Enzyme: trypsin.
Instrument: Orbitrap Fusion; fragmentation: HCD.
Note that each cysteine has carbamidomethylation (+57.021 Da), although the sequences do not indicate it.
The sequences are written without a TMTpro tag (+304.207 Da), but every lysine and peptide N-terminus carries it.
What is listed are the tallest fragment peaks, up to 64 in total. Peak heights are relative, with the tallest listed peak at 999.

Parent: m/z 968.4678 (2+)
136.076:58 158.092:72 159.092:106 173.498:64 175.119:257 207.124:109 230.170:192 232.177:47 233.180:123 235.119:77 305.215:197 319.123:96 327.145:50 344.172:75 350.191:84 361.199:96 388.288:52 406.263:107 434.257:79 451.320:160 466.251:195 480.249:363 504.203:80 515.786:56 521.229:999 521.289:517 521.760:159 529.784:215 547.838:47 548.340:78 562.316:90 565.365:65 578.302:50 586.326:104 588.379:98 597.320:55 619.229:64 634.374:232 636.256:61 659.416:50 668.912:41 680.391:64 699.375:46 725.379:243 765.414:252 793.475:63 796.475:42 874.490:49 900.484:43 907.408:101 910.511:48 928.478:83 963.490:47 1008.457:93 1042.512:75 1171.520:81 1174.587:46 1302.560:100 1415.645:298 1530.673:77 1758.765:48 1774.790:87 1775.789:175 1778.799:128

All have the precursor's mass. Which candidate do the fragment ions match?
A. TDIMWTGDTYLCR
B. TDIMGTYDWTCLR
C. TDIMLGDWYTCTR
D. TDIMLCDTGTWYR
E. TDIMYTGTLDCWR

Selected: E, TDIMYTGTLDCWR.

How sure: firm
Explained peaks: y1 = 175.119, y2 = 361.199, y3 = 521.229, y4 = 636.256, y7 = 907.408, y8 = 1008.457, y9 = 1171.520, y10 = 1302.560, y11 = 1415.645, y12 = 1530.673, b1 = 406.263, b2 = 521.289, b3 = 634.374, b4 = 765.414, b5 = 928.478, y1-NH3 = 158.092, y2-NH3 = 344.172, y3-NH3 = 504.203, y4-NH3 = 619.229, a5 = 900.484, immonium Y = 136.076, immonium W = 159.092, intact tag = 305.215
Probably co-isolated: AADHVEDLPGALSTLSDLHAHK, 3+, precursor 969.19. Ions: y1 = 451.320, b3 = 562.316, y2 = 588.379, y3 = 659.416, b4 = 699.375, y4 = 796.475, b7 = 1042.512